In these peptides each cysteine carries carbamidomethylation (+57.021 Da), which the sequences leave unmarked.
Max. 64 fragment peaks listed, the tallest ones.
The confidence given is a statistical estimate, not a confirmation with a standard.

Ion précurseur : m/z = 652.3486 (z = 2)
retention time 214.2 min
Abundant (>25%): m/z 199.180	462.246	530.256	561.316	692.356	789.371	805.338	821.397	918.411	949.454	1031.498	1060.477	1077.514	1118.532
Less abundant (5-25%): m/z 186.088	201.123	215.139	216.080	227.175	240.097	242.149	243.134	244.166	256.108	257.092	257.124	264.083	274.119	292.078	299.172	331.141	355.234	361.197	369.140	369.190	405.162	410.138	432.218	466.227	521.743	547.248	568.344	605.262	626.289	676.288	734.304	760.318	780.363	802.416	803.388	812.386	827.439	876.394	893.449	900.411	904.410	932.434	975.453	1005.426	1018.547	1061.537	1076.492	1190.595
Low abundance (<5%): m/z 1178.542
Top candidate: LLQQEMVTWR (99%)
Modified residues: none | Theoretical neutral mass: 1302.6754 Da | Precursor error: +5.5 ppm | Explained intensity: 48% | Protein: Nuclear pore complex protein Nup107 (NUP107, P57740) | Location: 211-220 | Species: Homo sapiens | Observed mass: 1302.683 Da
Interpreted peaks: 199.180: a2+; 201.123: internal VT; 227.175: b2+; 242.149: internal LQ; 257.124: internal QQ; 355.234: b3+; 361.197: y2+; 462.246: y3+; 466.227: y7-H2O++; 530.256: y8-H2O++; 561.316: y4+; 692.356: y5+; 803.388: y6-H2O+; 821.397: y6+; 932.434: y7-NH3+; 949.454: y7+; 1077.514: y8+; 1190.595: y9+

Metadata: The sample material stems from Homo sapiens. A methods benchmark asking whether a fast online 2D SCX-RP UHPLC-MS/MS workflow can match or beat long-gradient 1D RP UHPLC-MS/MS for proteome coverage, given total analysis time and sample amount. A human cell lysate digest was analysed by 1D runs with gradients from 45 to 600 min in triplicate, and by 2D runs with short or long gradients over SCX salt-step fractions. Experimental condition: material: cell lysate tryptic digest; method: 1D RP UHPLC-MS/MS, 600 min gradient. Frag. method: HCD.